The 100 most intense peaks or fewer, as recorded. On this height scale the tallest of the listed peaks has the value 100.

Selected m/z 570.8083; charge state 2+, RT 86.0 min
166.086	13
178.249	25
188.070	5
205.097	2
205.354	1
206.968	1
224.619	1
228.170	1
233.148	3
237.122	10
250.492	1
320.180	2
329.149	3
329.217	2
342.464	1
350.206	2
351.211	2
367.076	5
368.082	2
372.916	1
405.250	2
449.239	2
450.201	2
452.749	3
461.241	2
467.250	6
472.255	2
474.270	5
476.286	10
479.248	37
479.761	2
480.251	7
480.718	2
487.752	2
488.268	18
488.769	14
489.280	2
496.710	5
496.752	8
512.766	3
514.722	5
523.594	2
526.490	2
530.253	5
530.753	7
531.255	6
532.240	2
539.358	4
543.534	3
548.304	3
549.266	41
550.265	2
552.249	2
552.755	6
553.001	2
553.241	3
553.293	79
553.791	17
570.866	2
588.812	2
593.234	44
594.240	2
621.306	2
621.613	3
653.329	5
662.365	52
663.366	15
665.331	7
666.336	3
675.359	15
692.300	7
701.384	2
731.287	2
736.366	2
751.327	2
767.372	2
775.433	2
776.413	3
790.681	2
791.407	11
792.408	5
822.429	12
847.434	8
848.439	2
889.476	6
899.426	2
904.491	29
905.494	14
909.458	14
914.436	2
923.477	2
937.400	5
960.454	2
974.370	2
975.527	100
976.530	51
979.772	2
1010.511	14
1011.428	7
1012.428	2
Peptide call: KLYAWELAF
Est. probability: 0.99
Not ruled out: -
Chemical formula: C58H81N11O13
Share of listed intensity explained: 47%
Bonds covered: 7 of 8
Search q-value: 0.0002
Protein: Multidrug resistance-associated protein 1 (ABCC1, P33527)
Order not shown by the fragments: K1-L2
Identified fragments: 166.086 is y1+; 237.122 is y2+; 350.206 is y3+; 405.250 is b3+; 452.749 is b7++; 461.241 is y4-H2O+; 476.286 is b4+; 479.248 is y4+; 480.251 is y4+ iso1; 488.268 is b8++; 488.769 is b8++ iso1; 662.365 is b5+; 663.366 is b5+ iso1; 665.331 is y5+; 666.336 is y5+ iso1; 736.366 is y6+; 791.407 is b6+; 792.408 is b6+ iso1; 899.426 is y7+; 904.491 is b7+; 905.494 is b7+ iso1; 975.527 is b8+; 976.530 is b8+ iso1
Probably mixed in: KVFNWFSTL/2 at m/z 571.31, with 228.170 is b2+; 233.148 is y2+; 320.180 is y3+; 467.250 is y4+; 489.280 is b4+; 653.329 is y5+; 675.359 is b5+; 767.372 is y6+; 822.429 is b6+; 909.458 is b7+; 914.436 is y7+; 1010.511 is b8+

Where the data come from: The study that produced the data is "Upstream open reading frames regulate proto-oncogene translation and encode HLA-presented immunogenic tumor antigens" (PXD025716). The specimen is from Homo sapiens. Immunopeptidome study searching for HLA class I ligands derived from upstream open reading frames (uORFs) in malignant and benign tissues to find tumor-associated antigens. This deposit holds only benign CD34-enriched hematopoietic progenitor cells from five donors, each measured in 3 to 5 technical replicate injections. No protease digestion was performed before the peptides were measured. Fragmentation type: CID.